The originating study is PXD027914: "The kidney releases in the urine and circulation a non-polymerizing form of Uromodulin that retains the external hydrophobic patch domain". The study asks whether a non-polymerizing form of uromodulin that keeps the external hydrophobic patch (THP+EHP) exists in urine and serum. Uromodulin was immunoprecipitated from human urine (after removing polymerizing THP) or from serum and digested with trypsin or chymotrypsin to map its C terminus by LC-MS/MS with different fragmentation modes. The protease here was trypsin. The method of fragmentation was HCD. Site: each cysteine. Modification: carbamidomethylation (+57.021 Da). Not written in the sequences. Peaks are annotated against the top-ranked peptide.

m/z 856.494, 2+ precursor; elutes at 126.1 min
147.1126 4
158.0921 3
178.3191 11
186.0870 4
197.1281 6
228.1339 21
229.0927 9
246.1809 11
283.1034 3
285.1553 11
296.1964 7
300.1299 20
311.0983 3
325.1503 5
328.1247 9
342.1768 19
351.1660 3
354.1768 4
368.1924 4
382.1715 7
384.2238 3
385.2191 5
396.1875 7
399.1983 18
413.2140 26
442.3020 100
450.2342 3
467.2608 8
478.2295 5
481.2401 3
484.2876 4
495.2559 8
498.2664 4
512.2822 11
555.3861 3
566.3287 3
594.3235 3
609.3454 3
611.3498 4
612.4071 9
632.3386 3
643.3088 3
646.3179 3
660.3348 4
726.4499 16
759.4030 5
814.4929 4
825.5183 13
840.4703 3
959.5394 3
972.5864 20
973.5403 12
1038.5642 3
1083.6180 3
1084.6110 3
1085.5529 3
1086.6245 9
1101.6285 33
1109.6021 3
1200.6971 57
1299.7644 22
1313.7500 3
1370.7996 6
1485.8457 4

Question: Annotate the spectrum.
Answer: {"147.11": "y1 +K", "246.18": "y2 +V", "442.30": "y4 +PV", "555.39": "y5 +I", "612.41": "y6 +G", "726.45": "y7 +N", "825.52": "y8 +V", "972.59": "y9 +F", "1101.63": "y10 +E", "1200.70": "y11 +V", "1299.76": "y12 +V", "1370.80": "y13 +A", "228.13": "b2 +IN", "342.18": "b3 +N", "413.21": "b4 +A", "512.28": "b5 +V", "611.35": "b6 +V", "1083.62": "y10-H2O", "1084.61": "y10-NH3", "325.15": "b3-NH3", "396.19": "b4-NH3", "495.26": "b5-NH3", "594.32": "b6-NH3", "385.22": "a4", "484.29": "a5", "158.09": "int(NA-CO)", "186.09": "int(NA)", "197.13": "int(PV)", "229.09": "int(NN)", "285.16": "int(NAV)", "296.20": "int(PVV)", "300.13": "int(NNA)", "384.22": "int(NAVV)", "399.20": "int(NNAV)"}

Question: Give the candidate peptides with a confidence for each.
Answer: INNAVVEFVNGIPVVK [secure]

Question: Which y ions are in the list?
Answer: y1, y2, y4, y5, y6, y7, y8, y9, y10, y11, y12 and y13.

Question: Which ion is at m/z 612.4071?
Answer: m/z 612.4071, ion y6, the last 6 residues (GIPVVK), charge 1+.